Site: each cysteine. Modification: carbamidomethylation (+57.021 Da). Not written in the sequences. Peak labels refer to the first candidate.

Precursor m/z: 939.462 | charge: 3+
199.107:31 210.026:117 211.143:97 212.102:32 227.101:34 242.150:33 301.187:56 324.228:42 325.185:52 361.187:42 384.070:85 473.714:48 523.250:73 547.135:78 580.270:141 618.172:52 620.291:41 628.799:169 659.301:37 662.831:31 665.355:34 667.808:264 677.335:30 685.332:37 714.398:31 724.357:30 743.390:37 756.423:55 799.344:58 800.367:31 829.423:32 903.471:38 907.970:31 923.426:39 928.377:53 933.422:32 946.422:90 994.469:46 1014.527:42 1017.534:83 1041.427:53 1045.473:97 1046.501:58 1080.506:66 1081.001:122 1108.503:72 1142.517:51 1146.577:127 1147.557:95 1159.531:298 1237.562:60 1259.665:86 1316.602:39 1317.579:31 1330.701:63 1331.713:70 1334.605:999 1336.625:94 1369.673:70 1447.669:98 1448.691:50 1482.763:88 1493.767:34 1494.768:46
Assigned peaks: 665.355 -> y5; 923.426 -> y7; 994.469 -> y8; 1108.503 -> y9; 1237.562 -> y10; 1334.605 -> y11; 667.808 -> y11++; 1447.669 -> y12; 724.357 -> y12++; 829.423 -> y14++; 799.344 -> b8; 946.422 -> b9; 473.714 -> b9++; 523.250 -> b10++; 1159.531 -> b11; 580.270 -> b11++; 628.799 -> b12++; 1369.673 -> b13; 685.332 -> b13++; 1482.763 -> b14; 1316.602 -> y11-H2O; 1317.579 -> y11-NH3; 659.301 -> y11-NH3++; 1142.517 -> b11-NH3; 620.291 -> b12-NH3++; 199.107 -> internal PE-CO; 211.143 -> internal PL; 212.102 -> internal NP; 227.101 -> internal PE; 324.228 -> internal PLI; 325.185 -> internal NPL; 361.187 -> internal FVN
Top hit: DSENKGPAFVNPLIPENAEEEELFK (confidence 0.90)
Chemical formula: C125H190N30O44 | Monoisotopic mass: 2815.3552 Da | Intensity explained: 62% | Measured neutral mass: 2815.364 Da | Stretches of unproven order: D1-A8, E21-K25

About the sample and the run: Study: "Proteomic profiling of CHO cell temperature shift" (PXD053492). The sample was prepared from Cricetulus griseus. Digest: trypsin. Run on Orbitrap Eclipse, fragmented with HCD.